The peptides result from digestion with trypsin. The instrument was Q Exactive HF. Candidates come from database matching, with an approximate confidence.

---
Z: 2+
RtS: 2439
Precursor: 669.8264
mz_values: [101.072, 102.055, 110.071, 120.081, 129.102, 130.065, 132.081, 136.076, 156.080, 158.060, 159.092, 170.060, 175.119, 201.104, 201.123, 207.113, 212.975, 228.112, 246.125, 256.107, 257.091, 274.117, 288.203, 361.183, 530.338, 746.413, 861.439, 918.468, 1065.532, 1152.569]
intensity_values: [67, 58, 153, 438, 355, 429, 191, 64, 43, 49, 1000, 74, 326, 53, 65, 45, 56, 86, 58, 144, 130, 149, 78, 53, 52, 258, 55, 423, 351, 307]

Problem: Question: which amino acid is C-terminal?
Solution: It is arginine (R).

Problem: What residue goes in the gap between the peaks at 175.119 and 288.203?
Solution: Here the gap is 113.084, a match for leucine or isoleucine (L/I) with its residue mass of 113.084.

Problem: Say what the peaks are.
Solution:
* 175.119 = y1 +R
* 288.203 = y2 +L
* 530.338 = y4 +NK
* 746.413 = y6 +SE
* 861.439 = y7 +D
* 918.468 = y8 +G
* 1065.532 = y9 +F
* 1152.569 = y10 +S
* 274.117 = b2 +WS
* 256.107 = b2-H2O
* 246.125 = a2
* 102.055 = E immonium
* 120.081 = F immonium
* 159.092 = W immonium

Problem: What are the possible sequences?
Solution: WSFGDSENKLR
ID confidence: 99%
Alternatives: nothing close

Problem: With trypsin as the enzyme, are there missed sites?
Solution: 1 missed, following K9.

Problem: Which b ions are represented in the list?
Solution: b2.

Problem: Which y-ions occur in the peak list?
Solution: y1, y2, y4, y6, y7, y8, y9 and y10.

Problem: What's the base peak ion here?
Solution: m/z 159.092 = W immonium; the immonium ion of tryptophan.